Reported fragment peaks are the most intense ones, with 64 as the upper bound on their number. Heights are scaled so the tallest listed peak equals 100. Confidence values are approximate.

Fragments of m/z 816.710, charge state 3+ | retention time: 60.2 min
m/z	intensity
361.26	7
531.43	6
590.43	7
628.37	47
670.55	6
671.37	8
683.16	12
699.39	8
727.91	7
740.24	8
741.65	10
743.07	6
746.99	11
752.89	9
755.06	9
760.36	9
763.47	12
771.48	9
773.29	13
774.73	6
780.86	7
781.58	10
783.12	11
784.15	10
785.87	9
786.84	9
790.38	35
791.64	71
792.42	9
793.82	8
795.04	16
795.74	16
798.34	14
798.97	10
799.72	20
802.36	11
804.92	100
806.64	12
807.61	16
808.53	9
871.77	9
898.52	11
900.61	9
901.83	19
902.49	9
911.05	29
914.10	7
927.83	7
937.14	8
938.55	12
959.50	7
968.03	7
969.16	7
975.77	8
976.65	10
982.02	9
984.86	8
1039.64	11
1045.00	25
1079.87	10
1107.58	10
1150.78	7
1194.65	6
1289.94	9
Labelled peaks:
- 361.26: y(3)
- 531.43: y(5)
- 628.37: y(6)
- 791.64: y(7)
- 938.55: y(8)
- 1039.64: y(9)
- 671.37: y(13)++
- 786.84: y(15)++
- 900.61: y(17)++
- 763.47: b(6)
- 976.65: b(8)
- 1107.58: b(9)
- 1194.65: b(10)
- 911.05: b(16)++
- 590.43: y(11)-H2O++
- 727.91: y(14)-H2O++
- 746.99: b(14)-H2O++
Hits: {"K[+58.0055]DLYANNVMSGGTTM[+15.9949]YPGIADR": "65%"}
Observed mass: 2447.108 Da

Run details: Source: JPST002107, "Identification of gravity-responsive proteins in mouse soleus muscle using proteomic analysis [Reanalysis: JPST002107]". In terms of species, the sample is from Mus musculus. Digestion enzyme: trypsin. Tandem mass spectra were obtained on LTQ Orbitrap Elite by means of CID fragmentation. The fragment scans are low resolution (about ±0.5 m/z).